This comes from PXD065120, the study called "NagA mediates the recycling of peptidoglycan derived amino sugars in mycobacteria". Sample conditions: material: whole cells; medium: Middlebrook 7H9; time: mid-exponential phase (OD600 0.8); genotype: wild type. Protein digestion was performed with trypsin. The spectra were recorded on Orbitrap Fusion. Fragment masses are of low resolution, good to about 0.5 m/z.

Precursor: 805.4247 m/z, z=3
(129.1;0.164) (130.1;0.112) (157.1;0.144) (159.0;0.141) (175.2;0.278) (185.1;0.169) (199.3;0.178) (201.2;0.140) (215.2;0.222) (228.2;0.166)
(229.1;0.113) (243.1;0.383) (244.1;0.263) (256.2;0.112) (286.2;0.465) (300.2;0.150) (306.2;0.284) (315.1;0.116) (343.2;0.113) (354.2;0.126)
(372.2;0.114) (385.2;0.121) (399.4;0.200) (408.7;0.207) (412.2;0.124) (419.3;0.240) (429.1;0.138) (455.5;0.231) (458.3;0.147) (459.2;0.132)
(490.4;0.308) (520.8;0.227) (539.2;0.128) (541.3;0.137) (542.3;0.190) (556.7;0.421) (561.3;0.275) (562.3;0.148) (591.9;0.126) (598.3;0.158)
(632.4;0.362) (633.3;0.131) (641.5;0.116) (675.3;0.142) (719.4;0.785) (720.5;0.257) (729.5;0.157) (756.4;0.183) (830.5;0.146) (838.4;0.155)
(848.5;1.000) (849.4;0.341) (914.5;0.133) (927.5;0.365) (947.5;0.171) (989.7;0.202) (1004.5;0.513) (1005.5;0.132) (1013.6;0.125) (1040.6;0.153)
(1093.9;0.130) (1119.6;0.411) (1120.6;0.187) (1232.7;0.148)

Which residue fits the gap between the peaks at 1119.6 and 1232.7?
Peak-to-peak difference 113.1; matches leucine or isoleucine (L/I), residue mass 113.1.

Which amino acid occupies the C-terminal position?
Arginine, R.

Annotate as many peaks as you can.
- 175.2: y1 +R
- 306.2: y2 +M
- 419.3: y3 +I
- 490.4: y4 +A
- 561.3: y5 +A
- 632.4: y6 +A
- 719.4: y7 +S
- 848.5: y8 +E
- 947.5: y9 +V
- 1004.5: y10 +G
- 1119.6: y11 +D
- 1232.7: y12 +L
- 243.1: b2 +IE
- 542.3: b5 +LGE
- 641.5: b6 +V
- 1040.6: b10
- 591.9: b12++ +AA
- 830.5: y8-H2O
- 838.4: b8-H2O
- 989.7: b21-H2O++
- 215.2: a2
- 927.5: b9 or b19++
- 633.3: y6 M+1
- 720.5: y7 M+1
- 849.4: y8 M+1
- 1005.5: y10 M+1

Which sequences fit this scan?
IELGEVQSALAALDGVESAAAIMR (very strong)

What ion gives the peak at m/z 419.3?
m/z 419.3 is labelled y3, which refers to the last 3 residues (IMR), charge 1+.

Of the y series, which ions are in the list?
y1, y2, y3, y4, y5, y6, y7, y8, y9, y10, y11 and y12.

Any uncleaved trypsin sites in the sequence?
No, none.

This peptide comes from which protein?
Non-ribosomal peptide synthetase (mps1, Q3L892), residues 854 to 877 (not unique: other genes encoding it, 1).